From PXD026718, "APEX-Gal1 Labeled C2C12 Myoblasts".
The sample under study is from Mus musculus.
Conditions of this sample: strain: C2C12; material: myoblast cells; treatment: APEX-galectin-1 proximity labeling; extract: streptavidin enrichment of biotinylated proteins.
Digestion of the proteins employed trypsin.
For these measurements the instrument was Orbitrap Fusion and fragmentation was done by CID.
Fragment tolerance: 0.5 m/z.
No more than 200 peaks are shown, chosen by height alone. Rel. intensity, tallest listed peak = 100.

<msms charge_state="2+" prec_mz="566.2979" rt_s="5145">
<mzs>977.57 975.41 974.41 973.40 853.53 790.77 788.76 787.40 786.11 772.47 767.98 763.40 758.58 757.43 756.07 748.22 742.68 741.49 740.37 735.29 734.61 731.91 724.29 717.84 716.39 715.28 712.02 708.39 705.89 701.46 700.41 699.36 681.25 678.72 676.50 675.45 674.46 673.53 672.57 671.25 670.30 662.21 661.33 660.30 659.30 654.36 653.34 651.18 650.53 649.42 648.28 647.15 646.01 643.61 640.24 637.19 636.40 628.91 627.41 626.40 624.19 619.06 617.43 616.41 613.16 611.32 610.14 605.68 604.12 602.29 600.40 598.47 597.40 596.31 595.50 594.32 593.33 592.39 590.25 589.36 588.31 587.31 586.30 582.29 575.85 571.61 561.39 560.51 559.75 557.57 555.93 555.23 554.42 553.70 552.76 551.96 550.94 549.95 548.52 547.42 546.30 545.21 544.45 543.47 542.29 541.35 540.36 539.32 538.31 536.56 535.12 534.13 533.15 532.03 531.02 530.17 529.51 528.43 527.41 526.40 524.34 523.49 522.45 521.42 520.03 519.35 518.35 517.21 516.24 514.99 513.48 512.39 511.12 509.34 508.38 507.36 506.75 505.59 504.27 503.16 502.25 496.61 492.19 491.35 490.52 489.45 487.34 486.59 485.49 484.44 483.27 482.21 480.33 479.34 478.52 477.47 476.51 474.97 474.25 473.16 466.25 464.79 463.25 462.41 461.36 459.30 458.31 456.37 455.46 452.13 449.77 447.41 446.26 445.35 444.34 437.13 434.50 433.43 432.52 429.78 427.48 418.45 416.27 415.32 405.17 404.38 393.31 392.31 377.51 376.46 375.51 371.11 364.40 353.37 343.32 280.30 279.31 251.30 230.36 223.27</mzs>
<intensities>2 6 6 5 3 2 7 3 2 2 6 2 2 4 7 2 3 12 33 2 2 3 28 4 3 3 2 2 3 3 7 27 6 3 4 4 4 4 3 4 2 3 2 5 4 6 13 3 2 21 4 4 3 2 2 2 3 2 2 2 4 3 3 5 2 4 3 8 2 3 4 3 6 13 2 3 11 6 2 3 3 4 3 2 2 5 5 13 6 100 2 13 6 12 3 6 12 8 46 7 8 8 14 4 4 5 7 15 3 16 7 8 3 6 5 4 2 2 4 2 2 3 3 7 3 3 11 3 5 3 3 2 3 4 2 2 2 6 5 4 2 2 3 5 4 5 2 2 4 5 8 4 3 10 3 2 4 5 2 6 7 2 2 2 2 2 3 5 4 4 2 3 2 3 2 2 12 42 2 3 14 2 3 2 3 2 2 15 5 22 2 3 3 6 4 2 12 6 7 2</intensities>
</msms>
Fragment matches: 376.46 is y1, 433.43 is y2, 596.31 is y3, 653.34 is y4, 740.37 is y5, 427.48 is y6(2+), 279.31 is b2, 392.31 is b3, 479.34 is b4, 536.56 is b5, 699.36 is b6, 518.35 is b5-18, 557.57 is prec-18(2+), 377.51 is y1 M+1, 393.31 is b3 M+1, 434.50 is y2 M+1, 480.33 is b4 M+1, 519.35 is b5-18 M+1, 597.40 is y3 M+1, 654.36 is y4 M+1, 700.41 is b6 M+1, 741.49 is y5 M+1
Suggested sequence: DYISGYGK[TMT6plex]
Certainty: 98%
PTMs: a TMT 6/10/11-plex tag on K8
Theoretical neutral mass: 1130.5811 Da
Precursor error: +0.1 ppm
Explained intensity: 33%
Backbone bonds with an ion: 6 of 7
Protein's organism: Mus musculus